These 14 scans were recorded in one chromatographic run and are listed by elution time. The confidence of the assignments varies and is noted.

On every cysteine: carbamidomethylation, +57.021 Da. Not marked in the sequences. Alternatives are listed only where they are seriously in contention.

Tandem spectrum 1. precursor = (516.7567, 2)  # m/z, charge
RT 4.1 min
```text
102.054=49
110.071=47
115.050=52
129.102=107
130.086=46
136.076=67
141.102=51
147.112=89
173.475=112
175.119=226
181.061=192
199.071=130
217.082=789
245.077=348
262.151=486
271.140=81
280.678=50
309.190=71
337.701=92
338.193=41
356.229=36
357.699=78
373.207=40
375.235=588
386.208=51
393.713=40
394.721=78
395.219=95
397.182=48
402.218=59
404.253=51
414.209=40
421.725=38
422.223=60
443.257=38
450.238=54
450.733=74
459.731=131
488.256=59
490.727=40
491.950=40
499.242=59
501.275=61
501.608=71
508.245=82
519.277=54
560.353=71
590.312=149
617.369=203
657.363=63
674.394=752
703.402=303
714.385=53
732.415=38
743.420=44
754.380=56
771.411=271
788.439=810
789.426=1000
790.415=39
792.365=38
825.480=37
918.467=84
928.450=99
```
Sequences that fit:
  DENGK(+114.04)ISR (prob. 99%)
Interpreted peaks:
E immonium	102.054
y1	175.119
a2	217.082
b2	245.077
y2	262.151
y4 2+	309.190
y5 2+	337.701
internal K(+114.04)I	356.229
y3	375.235
y6-NH3 2+	386.208
y6 2+	394.721
internal NGK(+114.04)	414.209
y7-H2O 2+	450.238
y7-NH3 2+	450.733
precursor-NH3 2+	508.245
y4	617.369
y5-NH3	657.363
y5	674.394
y6-NH3	771.411
y6	788.439

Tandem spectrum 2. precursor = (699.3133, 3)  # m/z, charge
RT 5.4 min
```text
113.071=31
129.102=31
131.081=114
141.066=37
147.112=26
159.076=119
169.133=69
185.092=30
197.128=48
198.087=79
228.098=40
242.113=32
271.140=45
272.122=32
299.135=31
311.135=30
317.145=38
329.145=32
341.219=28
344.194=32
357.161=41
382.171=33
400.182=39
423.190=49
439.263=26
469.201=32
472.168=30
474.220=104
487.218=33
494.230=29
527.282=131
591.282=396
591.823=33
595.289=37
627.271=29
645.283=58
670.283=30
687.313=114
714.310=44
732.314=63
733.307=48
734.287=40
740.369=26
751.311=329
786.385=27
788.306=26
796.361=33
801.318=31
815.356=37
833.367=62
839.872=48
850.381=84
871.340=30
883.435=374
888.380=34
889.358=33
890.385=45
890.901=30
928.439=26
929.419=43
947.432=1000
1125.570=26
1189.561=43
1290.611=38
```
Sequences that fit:
  ASGTTSN(+0.98)GETK(+114.04)PVCPAM(+15.99)EK (prob. 90%)
Interpreted peaks:
y1-H2O	129.102
a2	131.081
b2-H2O	141.066
y1	147.112
b2	159.076
internal PV-CO	169.133
internal PV	197.128
b3-H2O	198.087
b4-H2O	299.135
b4	317.145
internal TK(+114.04)	344.194
internal PVC	357.161
b5-H2O	400.182
y3	423.190
internal K(+114.04)PV	439.263
y8 2+	474.220
b6-H2O	487.218
y4	494.230
y5-CH4SO	527.282
y5	591.282
y9 2+	595.289
y6-CH4SO	687.313
y6-H2O	733.307
y6-NH3	734.287
y6	751.311
y7-CH4SO	786.385
b9-H2O	788.306
y13 2+	796.361
y14 2+	839.872
y7	850.381
y8-CH4SO	883.435
b10-H2O	889.358
y15 2+	890.385
y8-H2O	929.419
y8	947.432
y9-CH4SO	1125.570
y9	1189.561
y10	1290.611

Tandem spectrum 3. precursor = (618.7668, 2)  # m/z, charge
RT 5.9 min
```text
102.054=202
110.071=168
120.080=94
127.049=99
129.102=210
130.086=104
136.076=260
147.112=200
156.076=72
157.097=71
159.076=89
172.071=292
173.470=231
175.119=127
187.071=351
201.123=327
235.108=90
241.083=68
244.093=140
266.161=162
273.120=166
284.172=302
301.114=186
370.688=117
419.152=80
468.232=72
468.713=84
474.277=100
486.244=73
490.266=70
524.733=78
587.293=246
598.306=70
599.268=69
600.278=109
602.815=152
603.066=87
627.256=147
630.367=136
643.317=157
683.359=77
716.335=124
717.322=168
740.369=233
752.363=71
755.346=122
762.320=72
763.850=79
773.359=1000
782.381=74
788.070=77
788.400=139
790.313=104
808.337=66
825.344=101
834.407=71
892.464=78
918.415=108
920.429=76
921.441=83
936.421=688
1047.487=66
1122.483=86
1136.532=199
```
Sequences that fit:
  GGGEYGETW(+15.99)HK (prob. 75%)
Interpreted peaks:
E immonium	102.054
H immonium	110.071
y1-H2O	129.102
y1-NH3	130.086
Y immonium	136.076
y1	147.112
internal GE-CO	159.076
b3	172.071
internal GE	187.071
internal GGE	244.093
y2-H2O	266.161
a4	273.120
y2	284.172
b4	301.114
y3-H2O	468.232
y7 2+	468.713
y3	486.244
y4	587.293
y5	716.335
y6-H2O	755.346
y6	773.359
y7-H2O	918.415
y7	936.421
y9	1122.483

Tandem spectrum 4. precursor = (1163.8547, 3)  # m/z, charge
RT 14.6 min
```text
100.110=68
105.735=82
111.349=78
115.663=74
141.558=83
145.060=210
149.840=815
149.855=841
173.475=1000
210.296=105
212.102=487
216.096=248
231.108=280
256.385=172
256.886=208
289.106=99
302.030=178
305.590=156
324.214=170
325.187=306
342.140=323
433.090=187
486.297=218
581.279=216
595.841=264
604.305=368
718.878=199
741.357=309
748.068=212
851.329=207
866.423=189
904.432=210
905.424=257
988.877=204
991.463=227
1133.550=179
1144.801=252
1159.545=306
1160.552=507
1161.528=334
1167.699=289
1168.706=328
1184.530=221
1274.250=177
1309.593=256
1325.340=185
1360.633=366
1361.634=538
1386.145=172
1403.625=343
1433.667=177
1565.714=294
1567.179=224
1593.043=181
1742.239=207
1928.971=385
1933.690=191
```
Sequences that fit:
  GSSQPNLSTSYSEQ(+0.98)EYGK(+114.04)AGGSPASYHGSTSPR (prob. 90%)
Interpreted peaks:
b2	145.060
internal PNL	325.187
b4-H2O	342.140
y6	604.305
y7	741.357
y8	904.432
y9	991.463
y11	1159.545
y22 2+	1184.530
y24 2+	1309.593
y14	1360.633
y14 13C	1361.634
y26 2+	1403.625
y29 2+	1565.714

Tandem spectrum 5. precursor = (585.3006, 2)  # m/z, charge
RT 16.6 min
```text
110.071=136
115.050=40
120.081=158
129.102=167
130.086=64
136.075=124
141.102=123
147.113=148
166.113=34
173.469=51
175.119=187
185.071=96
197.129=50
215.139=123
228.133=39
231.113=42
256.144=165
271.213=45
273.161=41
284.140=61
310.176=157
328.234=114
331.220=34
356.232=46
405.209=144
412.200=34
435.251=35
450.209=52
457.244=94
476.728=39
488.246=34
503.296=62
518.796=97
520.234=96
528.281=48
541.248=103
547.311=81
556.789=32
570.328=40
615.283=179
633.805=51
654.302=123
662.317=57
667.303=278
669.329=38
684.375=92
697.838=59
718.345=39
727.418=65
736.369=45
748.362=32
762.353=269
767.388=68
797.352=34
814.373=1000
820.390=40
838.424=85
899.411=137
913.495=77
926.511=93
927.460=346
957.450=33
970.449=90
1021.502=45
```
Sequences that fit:
  K(+114.04)LFFDTER (prob. 99%)
Interpreted peaks:
F immonium	120.081
y1	175.119
a2	328.234
b2	356.232
y3	405.209
b3	503.296
y4	520.234
y5	667.303
b5-NH3	748.362
y6-NH3	797.352
y6	814.373
y7	927.460

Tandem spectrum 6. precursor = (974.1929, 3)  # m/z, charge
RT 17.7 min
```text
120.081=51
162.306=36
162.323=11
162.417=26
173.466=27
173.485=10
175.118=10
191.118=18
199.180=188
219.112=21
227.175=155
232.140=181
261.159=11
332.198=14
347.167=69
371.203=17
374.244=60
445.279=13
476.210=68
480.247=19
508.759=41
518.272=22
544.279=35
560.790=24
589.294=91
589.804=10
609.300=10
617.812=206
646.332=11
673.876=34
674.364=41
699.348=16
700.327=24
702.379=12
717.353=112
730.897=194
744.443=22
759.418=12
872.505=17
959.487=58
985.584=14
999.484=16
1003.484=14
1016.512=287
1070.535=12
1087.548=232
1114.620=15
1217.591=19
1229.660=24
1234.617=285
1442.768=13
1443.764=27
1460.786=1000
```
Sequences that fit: unknown

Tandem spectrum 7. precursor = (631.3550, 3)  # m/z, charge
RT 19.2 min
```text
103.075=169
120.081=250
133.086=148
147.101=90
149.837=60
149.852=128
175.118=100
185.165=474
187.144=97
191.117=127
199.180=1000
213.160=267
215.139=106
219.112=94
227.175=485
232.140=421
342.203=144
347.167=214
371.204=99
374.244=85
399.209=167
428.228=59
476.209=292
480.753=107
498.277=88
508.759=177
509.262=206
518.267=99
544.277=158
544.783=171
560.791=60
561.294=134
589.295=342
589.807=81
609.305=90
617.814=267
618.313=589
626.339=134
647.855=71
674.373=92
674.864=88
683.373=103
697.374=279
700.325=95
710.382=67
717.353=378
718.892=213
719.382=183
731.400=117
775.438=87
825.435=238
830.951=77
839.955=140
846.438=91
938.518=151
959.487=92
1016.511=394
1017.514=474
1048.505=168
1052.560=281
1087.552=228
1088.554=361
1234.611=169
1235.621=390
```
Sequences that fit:
  LVEIAAK(+114.04)NLQAQVSHR picked at isotope +1 (prob. 99%)
Interpreted peaks:
y1	175.118
a2	185.165
b2	213.160
b3	342.203
y3	399.209
internal AK(+114.04)N	428.228
y4	498.277
y9-NH3 2+	518.267
y5-NH3	609.305
y5	626.339
y10 2+	647.855
y11-H2O 2+	674.373
y11-NH3 2+	674.864
y11 2+	683.373
y6	697.374
y12-NH3 2+	710.382
y12 2+	718.892
y13 2+	775.438
y7	825.435
y14-H2O 2+	830.951
y14 2+	839.955
y8	938.518
y9	1052.560

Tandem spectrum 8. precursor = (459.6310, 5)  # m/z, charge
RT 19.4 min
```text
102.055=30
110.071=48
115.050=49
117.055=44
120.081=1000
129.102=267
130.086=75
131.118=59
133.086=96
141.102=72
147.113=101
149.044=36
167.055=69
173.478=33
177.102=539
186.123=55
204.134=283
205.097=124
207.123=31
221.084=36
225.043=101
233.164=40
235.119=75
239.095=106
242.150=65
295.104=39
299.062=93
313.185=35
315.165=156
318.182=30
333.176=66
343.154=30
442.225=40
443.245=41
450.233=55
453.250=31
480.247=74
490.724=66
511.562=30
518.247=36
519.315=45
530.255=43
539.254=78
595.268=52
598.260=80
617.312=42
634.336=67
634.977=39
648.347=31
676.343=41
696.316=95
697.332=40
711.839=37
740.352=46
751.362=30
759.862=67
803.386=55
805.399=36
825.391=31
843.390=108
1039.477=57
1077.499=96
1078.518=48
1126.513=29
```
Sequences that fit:
  GFLQK(+114.04)SPSKEPHFTDFEGK picked at isotope +1 (prob. 95%)
Interpreted peaks:
E immonium	102.055
H immonium	110.071
F immonium	120.081
y1-H2O	129.102
y1-NH3	130.086
y1	147.113
a2	177.102
y2-H2O	186.123
y2	204.134
b2	205.097
internal PH-CO	207.123
internal PH	235.119
internal LQ	242.150
internal PSK	313.185
y3-H2O	315.165
b3	318.182
y3	333.176
y4	480.247
y8 2+	490.724
y9-H2O 2+	530.255
y9 2+	539.254
y5	595.268
internal PHFTD	598.260
b11-H2O 2+	648.347
internal PSKEPH	676.343
y6	696.316
b17 3+	697.332
y13-NH3 2+	751.362
y13 2+	759.862
y14 2+	803.386
y7-H2O	825.391
y7	843.390
y9	1077.499

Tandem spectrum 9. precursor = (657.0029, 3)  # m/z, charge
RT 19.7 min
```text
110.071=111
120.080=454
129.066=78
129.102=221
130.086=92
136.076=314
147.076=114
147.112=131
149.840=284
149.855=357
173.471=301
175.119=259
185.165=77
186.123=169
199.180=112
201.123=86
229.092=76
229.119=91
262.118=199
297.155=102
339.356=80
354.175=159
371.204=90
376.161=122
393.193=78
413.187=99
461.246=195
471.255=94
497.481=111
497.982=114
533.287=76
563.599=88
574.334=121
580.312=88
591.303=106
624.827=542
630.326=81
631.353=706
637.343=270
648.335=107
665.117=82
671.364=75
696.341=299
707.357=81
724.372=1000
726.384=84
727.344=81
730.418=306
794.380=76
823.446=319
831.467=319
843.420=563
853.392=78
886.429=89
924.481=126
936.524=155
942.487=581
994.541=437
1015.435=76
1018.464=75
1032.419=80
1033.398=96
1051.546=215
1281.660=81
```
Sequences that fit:
  FNNVEAGK(+114.04)YTVGLGQTR picked at isotope +1 (prob. 99%)
Interpreted peaks:
F immonium	120.080
Y immonium	136.076
y1	175.119
b2	262.118
internal AGK(+114.04)	371.204
b3	376.161
y4	461.246
y5	574.334
y6	631.353
y7	730.418
y8	831.467

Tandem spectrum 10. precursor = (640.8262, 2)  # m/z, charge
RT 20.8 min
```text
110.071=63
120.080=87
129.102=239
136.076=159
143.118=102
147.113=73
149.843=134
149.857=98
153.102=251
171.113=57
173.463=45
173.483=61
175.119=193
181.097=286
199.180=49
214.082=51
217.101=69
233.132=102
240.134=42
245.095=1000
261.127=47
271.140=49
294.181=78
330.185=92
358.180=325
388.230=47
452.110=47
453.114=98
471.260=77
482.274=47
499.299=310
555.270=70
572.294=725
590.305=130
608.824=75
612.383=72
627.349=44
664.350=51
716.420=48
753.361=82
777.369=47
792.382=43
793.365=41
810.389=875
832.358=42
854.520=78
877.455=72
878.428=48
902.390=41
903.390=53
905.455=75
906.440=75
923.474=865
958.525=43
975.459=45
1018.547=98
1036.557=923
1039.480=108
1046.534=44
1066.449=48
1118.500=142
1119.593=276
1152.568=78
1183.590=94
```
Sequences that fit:
  PM(+15.99)ILGYW(+15.99)NVR (prob. 90%)
Interpreted peaks:
Y immonium	136.076
internal LG-CO	143.118
internal LG	171.113
y1	175.119
b2-CH4SO	181.097
a2	217.101
internal M(+15.99)I-CO	233.132
b2	245.095
internal M(+15.99)I	261.127
b3-CH4SO	294.181
a3	330.185
b3	358.180
y3	388.230
b4	471.260
y4-H2O	572.294
y4	590.305
precursor-CH4SO 2+	608.824
b6-CH4SO	627.349
y5	753.361
y6-NH3	793.365
y6	810.389
y7-NH3	906.440
y7	923.474
y8	1036.557
y9-CH4SO	1119.593
y9	1183.590

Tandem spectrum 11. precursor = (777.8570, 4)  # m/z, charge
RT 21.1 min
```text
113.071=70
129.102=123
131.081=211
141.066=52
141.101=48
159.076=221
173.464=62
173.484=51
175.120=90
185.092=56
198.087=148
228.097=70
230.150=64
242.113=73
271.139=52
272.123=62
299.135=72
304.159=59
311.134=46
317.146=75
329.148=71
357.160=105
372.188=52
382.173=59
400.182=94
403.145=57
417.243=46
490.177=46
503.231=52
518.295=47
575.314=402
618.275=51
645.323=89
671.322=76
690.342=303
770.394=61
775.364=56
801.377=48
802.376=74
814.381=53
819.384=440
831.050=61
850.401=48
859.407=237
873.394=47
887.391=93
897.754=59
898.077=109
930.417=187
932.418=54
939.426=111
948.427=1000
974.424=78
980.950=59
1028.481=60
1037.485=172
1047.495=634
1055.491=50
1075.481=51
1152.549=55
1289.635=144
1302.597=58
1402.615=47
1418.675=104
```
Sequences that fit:
  ASGTTSN(+0.98)GETKPVCPAMEK(+114.04)VEEDGTLER (prob. 90%)
Interpreted peaks:
a2	131.081
b2-H2O	141.066
b2	159.076
y1	175.120
b3-H2O	198.087
internal TK	230.150
b4-H2O	299.135
y2	304.159
b4	317.146
internal PVC	357.160
internal EK(+114.04)	372.188
b5-H2O	400.182
internal N(+0.98)GET	403.145
y3	417.243
internal MEK(+114.04)	503.231
y4	518.295
y5	575.314
y10 2+	645.323
internal PAMEK(+114.04)	671.322
y6	690.342
y12 2+	775.364
y7-H2O	801.377
y13-NH3 2+	802.376
y7	819.384
y14-H2O 2+	850.401
y14 2+	859.407
y23 3+	897.754
y8-H2O	930.417
y15 2+	939.426
y8	948.427
y17-H2O 2+	1028.481
y17 2+	1037.485
y9	1047.495
y10	1289.635
y22 2+	1302.597
y11	1418.675

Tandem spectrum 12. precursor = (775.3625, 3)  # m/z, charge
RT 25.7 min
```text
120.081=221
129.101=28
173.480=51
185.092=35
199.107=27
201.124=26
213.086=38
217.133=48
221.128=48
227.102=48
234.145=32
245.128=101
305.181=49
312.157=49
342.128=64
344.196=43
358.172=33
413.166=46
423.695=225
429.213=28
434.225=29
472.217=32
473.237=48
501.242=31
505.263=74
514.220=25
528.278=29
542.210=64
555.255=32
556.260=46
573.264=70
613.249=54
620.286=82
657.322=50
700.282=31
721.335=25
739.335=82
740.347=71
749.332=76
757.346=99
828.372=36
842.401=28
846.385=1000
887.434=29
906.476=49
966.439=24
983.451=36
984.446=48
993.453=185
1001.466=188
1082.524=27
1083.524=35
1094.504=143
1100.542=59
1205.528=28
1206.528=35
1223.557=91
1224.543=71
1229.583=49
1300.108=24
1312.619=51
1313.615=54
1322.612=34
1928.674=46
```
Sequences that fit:
  DK(+114.04)NTPSPFVETFPEDAEASK picked at isotope +1 (prob. 99%)
Interpreted peaks:
F immonium	120.081
y1-H2O	129.101
internal PS	185.092
internal TP	199.107
internal PF-CO	217.133
internal PE	227.102
y2	234.145
internal PF	245.128
y3	305.181
internal PED	342.128
internal PFV	344.196
b2	358.172
internal PEDA	413.166
y8 2+	423.695
internal PSPF	429.213
y4	434.225
b3	472.217
internal PFVE	473.237
b8 2+	501.242
y5	505.263
internal PSPFV	528.278
internal PEDAE	542.210
b4-H2O	555.255
b4-H2O 13C	556.260
b4	573.264
internal PEDAEA	613.249
y6	620.286
internal PSPFVE	657.322
b6-H2O	739.335
y7	749.332
b6	757.346
y8-H2O	828.372
y8	846.385
y18 2+	983.451
b8-NH3	984.446
y9	993.453
b8	1001.466
b9-H2O	1082.524
b9-NH3	1083.524
y10	1094.504
b9	1100.542
y11-H2O	1205.528
y11-NH3	1206.528
y11	1223.557
b10	1229.583
b11-H2O	1312.619
b11-NH3	1313.615
y12	1322.612

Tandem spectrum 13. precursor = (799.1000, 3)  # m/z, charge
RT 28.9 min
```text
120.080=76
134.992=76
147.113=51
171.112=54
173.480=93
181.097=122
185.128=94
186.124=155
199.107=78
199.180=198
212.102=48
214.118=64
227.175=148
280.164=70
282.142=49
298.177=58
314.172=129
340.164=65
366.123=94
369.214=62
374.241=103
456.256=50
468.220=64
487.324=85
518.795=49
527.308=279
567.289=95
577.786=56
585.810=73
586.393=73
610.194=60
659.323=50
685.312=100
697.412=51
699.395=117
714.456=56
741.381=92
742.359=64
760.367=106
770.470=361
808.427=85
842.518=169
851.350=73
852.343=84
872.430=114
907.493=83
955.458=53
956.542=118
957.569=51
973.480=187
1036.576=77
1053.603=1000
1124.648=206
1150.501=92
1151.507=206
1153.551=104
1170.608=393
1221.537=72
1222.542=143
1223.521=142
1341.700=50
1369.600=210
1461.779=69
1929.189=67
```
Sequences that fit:
  NVK(+114.04)DGLMTPTVAPNGAQVLQVK picked at isotope +1 (prob. 99%)
Interpreted peaks:
y1	147.113
internal GL	171.112
internal TP-H2O	181.097
a2	186.124
internal TP	199.107
internal PN	212.102
b2	214.118
internal PTV-H2O	280.164
internal PTV	298.177
internal APNG	340.164
internal PTVA	369.214
y3	374.241
b3	456.256
internal PNGAQ	468.220
y4	487.324
y10-NH3 2+	518.795
y10 2+	527.308
internal PNGAQV	567.289
b10-NH3 2+	577.786
y5	586.393
y6	714.456
b6	741.381
y8	842.518
b7	872.430
b8-H2O	955.458
y9	956.542
b8	973.480
y10-NH3	1036.576
y10	1053.603
y11	1124.648
b10-H2O	1153.551
b12	1341.700

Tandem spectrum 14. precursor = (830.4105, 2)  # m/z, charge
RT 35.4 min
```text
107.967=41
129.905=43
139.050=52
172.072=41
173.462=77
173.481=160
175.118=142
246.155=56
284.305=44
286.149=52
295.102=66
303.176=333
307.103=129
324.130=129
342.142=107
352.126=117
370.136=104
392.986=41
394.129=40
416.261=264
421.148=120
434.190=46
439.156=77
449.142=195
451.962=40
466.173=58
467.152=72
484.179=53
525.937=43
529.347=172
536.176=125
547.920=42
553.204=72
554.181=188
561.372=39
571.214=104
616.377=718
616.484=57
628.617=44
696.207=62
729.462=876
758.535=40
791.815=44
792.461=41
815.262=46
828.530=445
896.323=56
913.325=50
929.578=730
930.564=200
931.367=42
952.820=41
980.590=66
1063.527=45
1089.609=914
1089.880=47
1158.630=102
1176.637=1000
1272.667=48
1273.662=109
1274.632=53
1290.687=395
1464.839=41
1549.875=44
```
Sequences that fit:
  GGN(-17.03)ASNSCTVLSLLGAR (prob. 70%)
Interpreted peaks:
y1	175.118
y2	246.155
y3-NH3	286.149
y3	303.176
a5	342.142
b5-H2O	352.126
b5	370.136
y4	416.261
internal SNSC	449.142
b6-H2O	466.173
b6-NH3	467.152
b6	484.179
y5	529.347
b7-H2O	553.204
b7-NH3	554.181
b7	571.214
y6	616.377
y7	729.462
b9-NH3	815.262
y8	828.530
y9	929.578
b10	931.367
y10	1089.609
y11-H2O	1158.630
y11	1176.637
y12-H2O	1272.667
y12-NH3	1273.662
y12	1290.687

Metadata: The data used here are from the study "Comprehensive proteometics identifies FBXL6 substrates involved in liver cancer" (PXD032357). The biological source of the sample is Mus musculus. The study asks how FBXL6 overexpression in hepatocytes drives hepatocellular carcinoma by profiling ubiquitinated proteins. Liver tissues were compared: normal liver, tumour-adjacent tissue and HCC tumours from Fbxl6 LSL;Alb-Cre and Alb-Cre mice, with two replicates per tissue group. Conditions of this sample: material: liver tissue; health: hepatocellular carcinoma. Proteolysis was carried out with trypsin. Instrument: Orbitrap Fusion (fragmentation by HCD).